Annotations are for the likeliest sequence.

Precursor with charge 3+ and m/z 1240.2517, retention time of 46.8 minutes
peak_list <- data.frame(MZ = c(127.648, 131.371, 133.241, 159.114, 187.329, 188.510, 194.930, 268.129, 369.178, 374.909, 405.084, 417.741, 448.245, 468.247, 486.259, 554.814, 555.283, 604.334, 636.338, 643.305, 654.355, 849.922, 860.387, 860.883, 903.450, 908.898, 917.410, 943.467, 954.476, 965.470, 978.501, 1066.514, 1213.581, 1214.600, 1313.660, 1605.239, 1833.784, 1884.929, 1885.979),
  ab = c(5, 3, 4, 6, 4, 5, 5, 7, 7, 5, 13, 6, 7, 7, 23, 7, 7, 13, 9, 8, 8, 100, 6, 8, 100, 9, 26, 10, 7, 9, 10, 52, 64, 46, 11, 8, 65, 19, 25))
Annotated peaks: y4+ at 448.245, y6+ +GV at 604.334, y9+ +PSD at 903.450, y10+ +Y at 1066.514, y11+ +F at 1213.581, y16++ at 849.922, y18+ +SV at 1884.929, PTSTV internal at 486.259
Suggested sequence: (carb)-EDGPSQMALEDLAMFRSVPTSTVFYPSDGVATEK - 60%
Neutral mass: 3717.733 Da

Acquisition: The sample derives from Homo sapiens. Fragmented using HCD.